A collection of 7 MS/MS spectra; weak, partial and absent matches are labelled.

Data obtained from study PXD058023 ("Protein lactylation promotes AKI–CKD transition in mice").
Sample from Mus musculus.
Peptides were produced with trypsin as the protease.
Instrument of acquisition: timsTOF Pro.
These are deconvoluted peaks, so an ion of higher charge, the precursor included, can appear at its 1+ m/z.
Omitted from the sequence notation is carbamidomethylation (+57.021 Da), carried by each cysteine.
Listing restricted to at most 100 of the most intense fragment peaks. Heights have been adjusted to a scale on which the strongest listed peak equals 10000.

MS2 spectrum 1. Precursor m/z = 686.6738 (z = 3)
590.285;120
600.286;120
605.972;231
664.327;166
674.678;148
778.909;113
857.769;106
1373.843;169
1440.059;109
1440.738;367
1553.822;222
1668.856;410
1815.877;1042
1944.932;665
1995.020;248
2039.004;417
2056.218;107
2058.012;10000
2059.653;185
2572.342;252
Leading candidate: LEM(+15.99)DLK(+86.04)DLEAHIDTANK (25%); else LEM(+15.99)DLKDLEAHIDTANK(+86.04) (10%)
Ions assigned for the leading candidate: y12 at 1440.738; y13 at 1553.822; y14 at 1668.856; y15 at 1815.877; y16 at 1944.932; parent at 2058.012

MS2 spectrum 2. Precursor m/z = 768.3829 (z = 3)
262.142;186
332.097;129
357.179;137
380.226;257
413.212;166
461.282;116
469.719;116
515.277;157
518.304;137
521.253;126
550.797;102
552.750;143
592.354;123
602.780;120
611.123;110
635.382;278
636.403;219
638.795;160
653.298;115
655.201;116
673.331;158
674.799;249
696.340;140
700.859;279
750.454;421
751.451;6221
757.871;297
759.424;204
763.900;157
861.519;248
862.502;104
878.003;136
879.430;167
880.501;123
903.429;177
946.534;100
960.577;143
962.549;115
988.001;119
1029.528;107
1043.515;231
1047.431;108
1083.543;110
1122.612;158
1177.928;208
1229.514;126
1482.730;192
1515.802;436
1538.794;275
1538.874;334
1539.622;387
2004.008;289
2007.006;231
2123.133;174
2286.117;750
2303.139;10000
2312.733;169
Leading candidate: no confident match

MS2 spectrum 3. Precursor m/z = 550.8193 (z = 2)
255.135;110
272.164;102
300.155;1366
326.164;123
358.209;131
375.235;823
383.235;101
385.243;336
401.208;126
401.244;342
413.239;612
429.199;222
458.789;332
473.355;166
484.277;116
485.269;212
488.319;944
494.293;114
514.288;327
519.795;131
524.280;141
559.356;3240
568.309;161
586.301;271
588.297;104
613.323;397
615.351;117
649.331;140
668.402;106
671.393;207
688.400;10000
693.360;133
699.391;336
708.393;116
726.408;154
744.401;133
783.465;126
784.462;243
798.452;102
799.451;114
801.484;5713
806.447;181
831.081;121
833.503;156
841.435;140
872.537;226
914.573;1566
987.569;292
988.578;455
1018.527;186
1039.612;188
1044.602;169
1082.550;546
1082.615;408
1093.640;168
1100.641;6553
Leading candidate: GELLEAIK(+72.02)R (75%)
Ions assigned: a3 at 272.164; b3 at 300.155; y2-NH3 at 358.209; y2 at 375.235; a4 at 385.243; y6++ at 401.244; b4 at 413.239; y3 at 488.319; int(EAIK(+72.02)) at 514.288; y4 at 559.356; b6 at 613.323; y5 at 688.400; b7-H2O at 708.393; b7 at 726.408; y6-NH3 at 784.462; y6 at 801.484; y7 at 914.573

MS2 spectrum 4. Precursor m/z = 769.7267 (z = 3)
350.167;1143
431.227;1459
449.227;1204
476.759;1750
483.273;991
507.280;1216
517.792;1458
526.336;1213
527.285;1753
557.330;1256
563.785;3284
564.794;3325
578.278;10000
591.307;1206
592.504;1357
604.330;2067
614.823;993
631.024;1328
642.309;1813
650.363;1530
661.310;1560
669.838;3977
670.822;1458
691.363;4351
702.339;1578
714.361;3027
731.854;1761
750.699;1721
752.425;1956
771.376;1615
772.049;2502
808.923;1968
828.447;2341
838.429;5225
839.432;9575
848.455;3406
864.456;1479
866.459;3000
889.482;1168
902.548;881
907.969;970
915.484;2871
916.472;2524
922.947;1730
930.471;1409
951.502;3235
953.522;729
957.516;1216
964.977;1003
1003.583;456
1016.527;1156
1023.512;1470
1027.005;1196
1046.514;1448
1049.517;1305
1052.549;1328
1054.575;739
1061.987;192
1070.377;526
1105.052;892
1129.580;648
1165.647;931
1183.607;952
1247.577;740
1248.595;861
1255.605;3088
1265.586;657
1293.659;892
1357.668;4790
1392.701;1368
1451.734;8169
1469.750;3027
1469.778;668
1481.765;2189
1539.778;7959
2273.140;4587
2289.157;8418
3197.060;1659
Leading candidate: VVFHK(+86.04)MSPNETLFLESTNK (85%)
Mass error: -1.5 ppm
Species: Mus musculus
Residues the ladder does not order: V1-H4, K5-M6, P8-N9, S16-K19
Ions assigned: y4-H2O at 431.227; y4 at 449.227; b4 at 483.273; b9++ at 563.785; y5 at 578.278; y10++ at 591.307; b11-H2O++ at 669.838; y6 at 691.363; y13-NH3++ at 731.854; b13++ at 808.923; b6 at 828.447; y7 at 838.429; b7 at 915.484; y8 at 951.502; b16-NH3++ at 964.977; y17-NH3++ at 1046.514; y9 at 1052.549; b10 at 1255.605; y12 at 1392.701; b12-H2O at 1451.734; b12 at 1469.750

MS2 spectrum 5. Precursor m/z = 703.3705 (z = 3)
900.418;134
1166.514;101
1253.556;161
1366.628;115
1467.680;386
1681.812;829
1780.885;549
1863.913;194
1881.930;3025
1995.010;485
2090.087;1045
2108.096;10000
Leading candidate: LLTVK(+86.04)TISHESGEHSAQGK (85%)
Mass error: -0.6 ppm
Species: Mus musculus
Residues the ladder does not order: H9-E10, S11-K19
Ions assigned: y9 at 900.418; y11 at 1166.514; y12 at 1253.556; y13 at 1366.628; y14 at 1467.680; y15 at 1681.812; y16 at 1780.885; y17-H2O at 1863.913; y17 at 1881.930; y18 at 1995.010; parent at 2108.096

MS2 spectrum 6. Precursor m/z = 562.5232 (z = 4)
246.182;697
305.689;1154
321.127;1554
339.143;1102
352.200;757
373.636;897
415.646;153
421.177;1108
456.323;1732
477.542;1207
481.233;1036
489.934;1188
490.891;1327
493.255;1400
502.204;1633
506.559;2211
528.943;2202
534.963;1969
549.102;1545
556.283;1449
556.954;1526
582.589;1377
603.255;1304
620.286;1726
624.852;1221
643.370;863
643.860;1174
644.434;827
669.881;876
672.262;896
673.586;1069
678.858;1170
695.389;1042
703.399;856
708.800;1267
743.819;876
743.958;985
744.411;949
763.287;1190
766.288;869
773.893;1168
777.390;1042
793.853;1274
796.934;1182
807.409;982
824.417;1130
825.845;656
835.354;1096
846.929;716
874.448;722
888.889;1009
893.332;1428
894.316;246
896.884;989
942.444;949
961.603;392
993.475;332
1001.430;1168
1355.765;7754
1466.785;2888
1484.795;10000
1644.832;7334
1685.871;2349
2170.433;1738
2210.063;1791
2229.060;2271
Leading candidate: unidentified

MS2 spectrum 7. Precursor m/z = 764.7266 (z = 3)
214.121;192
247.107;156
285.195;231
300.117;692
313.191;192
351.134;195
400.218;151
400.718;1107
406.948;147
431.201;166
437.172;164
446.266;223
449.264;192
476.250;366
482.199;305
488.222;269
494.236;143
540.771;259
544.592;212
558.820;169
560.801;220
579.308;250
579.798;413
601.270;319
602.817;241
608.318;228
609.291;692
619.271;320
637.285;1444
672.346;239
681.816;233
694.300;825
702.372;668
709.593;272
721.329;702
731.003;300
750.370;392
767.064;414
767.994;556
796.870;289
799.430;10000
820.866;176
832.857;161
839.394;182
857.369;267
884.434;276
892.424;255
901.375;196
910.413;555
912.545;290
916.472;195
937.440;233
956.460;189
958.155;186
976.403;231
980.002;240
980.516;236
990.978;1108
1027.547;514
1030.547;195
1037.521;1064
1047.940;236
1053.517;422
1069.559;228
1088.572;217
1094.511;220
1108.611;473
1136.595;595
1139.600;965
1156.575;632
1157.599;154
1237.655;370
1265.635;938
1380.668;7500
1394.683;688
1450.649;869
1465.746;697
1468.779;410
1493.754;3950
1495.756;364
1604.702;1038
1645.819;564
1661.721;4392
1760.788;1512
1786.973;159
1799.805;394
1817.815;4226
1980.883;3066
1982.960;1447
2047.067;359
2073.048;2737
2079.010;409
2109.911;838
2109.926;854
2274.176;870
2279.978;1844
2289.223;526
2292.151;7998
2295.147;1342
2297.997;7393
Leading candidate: LVEHSEQK(+86.04)VEDLPADDILR (40%)
Ions assigned: y7++ at 400.218; int(HSEQ) at 482.199; y6 at 702.372; y7 at 799.430; b16-H2O++ at 937.440; y9 at 1027.547; b8 at 1037.521; b9 at 1136.595; y10 at 1156.575; y11-H2O at 1237.655; b10 at 1265.635; b11 at 1380.668; a12 at 1465.746; b12 at 1493.754